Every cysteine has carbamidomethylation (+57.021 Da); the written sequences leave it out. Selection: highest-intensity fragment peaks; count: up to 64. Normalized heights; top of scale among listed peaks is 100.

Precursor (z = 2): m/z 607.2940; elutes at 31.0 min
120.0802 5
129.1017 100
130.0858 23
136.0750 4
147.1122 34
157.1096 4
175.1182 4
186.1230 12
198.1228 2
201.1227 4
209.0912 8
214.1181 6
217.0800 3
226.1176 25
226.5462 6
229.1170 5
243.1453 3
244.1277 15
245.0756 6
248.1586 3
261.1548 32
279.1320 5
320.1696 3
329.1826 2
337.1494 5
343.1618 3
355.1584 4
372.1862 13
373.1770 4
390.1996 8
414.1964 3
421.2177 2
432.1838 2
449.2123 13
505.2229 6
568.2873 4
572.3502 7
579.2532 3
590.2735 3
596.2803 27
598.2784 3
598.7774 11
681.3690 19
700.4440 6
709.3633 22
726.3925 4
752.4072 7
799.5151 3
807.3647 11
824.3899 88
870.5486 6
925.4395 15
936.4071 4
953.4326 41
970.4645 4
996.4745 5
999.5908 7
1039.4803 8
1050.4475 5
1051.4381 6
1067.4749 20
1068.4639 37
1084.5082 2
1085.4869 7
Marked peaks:
- 147.11: y1
- 261.15: y2
- 390.20: y3
- 505.22: y4
- 320.17: b2
- 449.21: b3
- 596.28: b4
- 709.36: b5
- 824.39: b6
- 953.43: b7
- 1067.47: b8
- 129.10: y1-H2O
- 130.09: y1-NH3
- 243.15: y2-H2O
- 244.13: y2-NH3
- 372.19: y3-H2O
- 432.18: b3-NH3
- 579.25: b4-NH3
- 807.36: b6-NH3
- 936.41: b7-NH3
- 1050.45: b8-NH3
- 421.22: a3
- 568.29: a4
- 681.37: a5
- 925.44: a7
- 1039.48: a8
- 598.78: precursor-NH3 2+
- 201.12: ID-CO internal
- 217.08: DE-CO internal
- 229.12: ID internal
- 245.08: DE internal
- 120.08: imm F
- 136.08: imm Y
Peptide matches:
1) RYEFIDENK: very high, 99%
Modifications: none | Calculated mass: 1212.5775 Da | Precursor error: -3.3 ppm | Share of listed intensity explained: 73% | Cleavages seen: 7 of 8 | Source protein: Dipeptidyl aminopeptidase/acylaminoacyl peptidase (Ferpe_1527, H9UDK2) | Protein positions: 510-518 | Species: Fervidobacterium pennivorans | Observed mass: 1212.573 Da

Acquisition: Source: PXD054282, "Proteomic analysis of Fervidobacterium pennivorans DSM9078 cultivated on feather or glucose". Organism: Fervidobacterium pennivorans DSM 9078. The sample: strain: DSM 9078; genome: CP003260. The proteins underwent trypsin digestion. The data come from Orbitrap Exploris 480.